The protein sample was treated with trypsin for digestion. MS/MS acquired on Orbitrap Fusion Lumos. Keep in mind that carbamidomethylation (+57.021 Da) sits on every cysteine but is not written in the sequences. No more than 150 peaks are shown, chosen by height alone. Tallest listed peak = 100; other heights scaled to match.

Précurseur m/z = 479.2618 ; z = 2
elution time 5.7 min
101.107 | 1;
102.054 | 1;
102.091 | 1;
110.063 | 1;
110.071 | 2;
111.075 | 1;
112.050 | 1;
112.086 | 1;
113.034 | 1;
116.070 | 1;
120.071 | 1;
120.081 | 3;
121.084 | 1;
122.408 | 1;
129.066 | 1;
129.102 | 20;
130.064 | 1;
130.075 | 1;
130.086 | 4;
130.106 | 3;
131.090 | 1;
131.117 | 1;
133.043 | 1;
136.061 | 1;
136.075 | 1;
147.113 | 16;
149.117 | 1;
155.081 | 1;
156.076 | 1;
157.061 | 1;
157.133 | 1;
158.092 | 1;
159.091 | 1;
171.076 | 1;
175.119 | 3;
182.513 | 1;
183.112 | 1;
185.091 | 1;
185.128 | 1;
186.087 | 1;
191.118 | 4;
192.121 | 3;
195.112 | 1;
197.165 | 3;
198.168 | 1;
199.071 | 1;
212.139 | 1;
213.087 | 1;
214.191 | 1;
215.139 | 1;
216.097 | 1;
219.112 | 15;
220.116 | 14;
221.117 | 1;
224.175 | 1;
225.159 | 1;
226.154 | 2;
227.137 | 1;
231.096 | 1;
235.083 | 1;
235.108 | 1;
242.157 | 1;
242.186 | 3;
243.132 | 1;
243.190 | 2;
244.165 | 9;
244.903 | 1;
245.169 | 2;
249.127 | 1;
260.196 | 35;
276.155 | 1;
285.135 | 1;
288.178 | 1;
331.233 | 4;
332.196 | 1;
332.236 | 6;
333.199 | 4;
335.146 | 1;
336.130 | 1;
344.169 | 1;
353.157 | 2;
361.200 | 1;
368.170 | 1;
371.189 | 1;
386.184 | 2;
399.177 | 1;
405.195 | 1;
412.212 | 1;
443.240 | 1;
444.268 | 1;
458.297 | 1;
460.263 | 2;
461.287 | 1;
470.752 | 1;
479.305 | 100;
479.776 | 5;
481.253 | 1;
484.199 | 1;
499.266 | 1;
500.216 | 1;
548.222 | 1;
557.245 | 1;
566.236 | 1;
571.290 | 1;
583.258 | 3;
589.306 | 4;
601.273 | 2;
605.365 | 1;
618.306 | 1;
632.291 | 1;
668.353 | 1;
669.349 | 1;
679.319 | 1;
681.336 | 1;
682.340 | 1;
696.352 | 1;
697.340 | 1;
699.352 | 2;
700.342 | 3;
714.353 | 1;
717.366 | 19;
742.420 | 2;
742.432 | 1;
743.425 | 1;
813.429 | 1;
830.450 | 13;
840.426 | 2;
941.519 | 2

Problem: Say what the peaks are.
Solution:
| m/z | ion |
|---|---|
| 147.113 | y1 +K |
| 244.165 | y2 +P |
| 458.297 | y4 +TI |
| 605.365 | y5 +F |
| 742.420 | y6 +H |
| 216.097 | b2 +TN |
| 353.157 | b3 +H |
| 601.273 | b5 +FT |
| 714.353 | b6 +I |
| 129.102 | y1-H2O |
| 130.086 | y1-NH3 |
| 226.154 | y2-H2O |
| 227.137 | y2-NH3 |
| 199.071 | b2-NH3 |
| 335.146 | b3-H2O |
| 336.130 | b3-NH3 |
| 583.258 | b5-H2O |
| 696.352 | b6-H2O |
| 470.752 | parent-NH3^2 |
| 368.170 | internal HFT-H2O |
| 386.184 | internal HFT |
| 399.177 | internal NHF |
| 499.266 | internal HFTI |
| 101.107 | imm K |
| 110.071 | imm H |
| 120.081 | imm F |
| 111.075 | imm H isotope |
| 131.090 | y1-NH3 isotope |
| 245.169 | y2 isotope |
| 743.425 | y6 isotope |

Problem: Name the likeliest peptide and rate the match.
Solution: {"TNHFTIPK": "very high, 99%"}